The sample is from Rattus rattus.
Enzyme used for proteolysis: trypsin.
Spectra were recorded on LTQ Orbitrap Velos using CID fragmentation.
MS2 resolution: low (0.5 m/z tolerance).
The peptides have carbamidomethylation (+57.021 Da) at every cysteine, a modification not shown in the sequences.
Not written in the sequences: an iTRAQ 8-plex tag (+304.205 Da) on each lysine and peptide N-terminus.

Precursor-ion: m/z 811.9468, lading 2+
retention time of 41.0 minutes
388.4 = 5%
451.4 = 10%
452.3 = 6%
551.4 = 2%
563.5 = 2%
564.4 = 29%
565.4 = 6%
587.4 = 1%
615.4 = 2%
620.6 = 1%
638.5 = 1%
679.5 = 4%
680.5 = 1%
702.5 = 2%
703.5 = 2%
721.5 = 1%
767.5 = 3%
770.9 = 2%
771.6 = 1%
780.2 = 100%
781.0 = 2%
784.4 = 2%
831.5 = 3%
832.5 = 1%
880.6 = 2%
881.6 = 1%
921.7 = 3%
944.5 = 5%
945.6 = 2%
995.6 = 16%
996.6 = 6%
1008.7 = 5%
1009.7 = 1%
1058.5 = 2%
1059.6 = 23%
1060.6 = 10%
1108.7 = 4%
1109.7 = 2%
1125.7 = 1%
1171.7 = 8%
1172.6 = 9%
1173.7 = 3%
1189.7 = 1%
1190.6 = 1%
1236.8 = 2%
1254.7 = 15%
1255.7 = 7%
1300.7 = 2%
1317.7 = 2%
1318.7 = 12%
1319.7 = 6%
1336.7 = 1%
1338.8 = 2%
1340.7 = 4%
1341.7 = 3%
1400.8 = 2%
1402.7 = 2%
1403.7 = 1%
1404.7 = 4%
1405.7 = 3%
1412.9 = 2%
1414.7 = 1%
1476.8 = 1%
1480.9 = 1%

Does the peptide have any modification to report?
The answer is yes: oxidation on M1.

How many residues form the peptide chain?
8 residues.

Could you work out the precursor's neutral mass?
(m/z − 1.00728) × 2 = 1621.879 Da.

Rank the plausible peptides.
M[+15.9949]YSEIDIK - 0.99

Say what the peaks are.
{"y2": 564.4, "b6": 1059.6, "b6 13C": 1060.6, "y1": 451.4, "b7": 1172.6, "y7": 1171.7, "y2 13C": 565.4, "b5": 944.5, "y6": 1008.7, "y3": 679.5, "b4": 831.5, "b7 13C": 1173.7, "y5": 921.7, "b2": 615.4, "b3": 702.5, "b5 13C": 945.6, "b4 13C": 832.5, "y3 13C": 680.5, "y6 13C": 1009.7}

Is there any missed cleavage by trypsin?
The peptide contains none.